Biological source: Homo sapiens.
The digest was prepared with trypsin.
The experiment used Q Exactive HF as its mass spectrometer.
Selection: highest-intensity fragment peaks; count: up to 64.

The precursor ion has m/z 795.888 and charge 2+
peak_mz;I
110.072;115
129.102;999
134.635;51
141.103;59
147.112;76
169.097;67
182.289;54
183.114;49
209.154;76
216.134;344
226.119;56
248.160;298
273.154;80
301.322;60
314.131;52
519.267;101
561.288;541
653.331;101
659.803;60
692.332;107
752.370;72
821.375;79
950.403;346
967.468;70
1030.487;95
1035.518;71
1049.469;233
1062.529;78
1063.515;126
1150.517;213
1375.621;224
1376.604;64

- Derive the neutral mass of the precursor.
  The expression (m/z − 1.00728) × 2 evaluates to 1589.761 Da.

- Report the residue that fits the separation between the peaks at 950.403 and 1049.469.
  A difference of 99.066 is observed; it matches valine (V), residue mass 99.068.

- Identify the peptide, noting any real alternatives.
  SKGPATVEEMPSETK
Chance of being right: 99%
Other candidates: none

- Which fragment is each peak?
  129.102,y1-H2O
141.103,internal PA-CO
147.112,y1
169.097,internal PA
216.134,b2
226.119,internal GPA
248.160,y2
273.154,b3
314.131,internal PSE
561.288,y5
659.803,y12^2
692.332,y6
752.370,y14^2
821.375,y7
950.403,y8
1030.487,b10
1049.469,y9
1150.517,y10
1375.621,y13

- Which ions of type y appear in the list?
  y1, y2, y5, y6, y7, y8, y9, y10, y12, y13 and y14.